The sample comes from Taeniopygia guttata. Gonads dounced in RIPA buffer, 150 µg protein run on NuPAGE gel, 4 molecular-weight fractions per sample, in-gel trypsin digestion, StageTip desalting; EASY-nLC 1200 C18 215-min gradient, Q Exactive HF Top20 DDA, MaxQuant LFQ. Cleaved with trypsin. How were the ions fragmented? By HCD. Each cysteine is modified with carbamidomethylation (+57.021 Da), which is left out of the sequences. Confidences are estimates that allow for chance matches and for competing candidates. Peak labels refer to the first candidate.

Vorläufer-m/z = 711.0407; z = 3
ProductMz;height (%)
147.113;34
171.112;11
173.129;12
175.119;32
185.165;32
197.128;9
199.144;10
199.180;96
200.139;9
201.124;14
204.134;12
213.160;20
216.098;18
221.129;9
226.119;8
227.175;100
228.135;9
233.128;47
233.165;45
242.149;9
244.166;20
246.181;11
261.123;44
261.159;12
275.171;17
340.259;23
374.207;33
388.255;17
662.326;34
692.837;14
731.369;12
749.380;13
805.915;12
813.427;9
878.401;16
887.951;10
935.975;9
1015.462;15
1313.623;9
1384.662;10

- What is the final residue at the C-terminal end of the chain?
  Lysine, K.

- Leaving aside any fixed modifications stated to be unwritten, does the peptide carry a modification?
  No reportable modification.

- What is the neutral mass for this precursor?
  Take the m/z, subtract 1.00728, multiply what remains by 3, and you get 2130.100 Da.

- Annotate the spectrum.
  147.113 = y1 | 275.171 = y3 | 388.255 = y4 | 878.401 = y8 | 1015.462 = y9 | 1313.623 = y12 | 1384.662 = y13 | 692.837 = y13²⁺ | 749.380 = y14²⁺ | 805.915 = y15²⁺ | 935.975 = y17²⁺ | 261.159 = b2 | 200.139 = y2-H2O | 201.124 = y2-NH3 | 233.165 = a2 | 242.149 = internal-IAG | 374.207 = internal-IPY

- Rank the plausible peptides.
  FIPYLIAGIQHSCQDIGAK 0.99

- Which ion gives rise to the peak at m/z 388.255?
  The peak at m/z 388.255 comes from y4, that is, the last 4 residues (IGAK), charge 1+.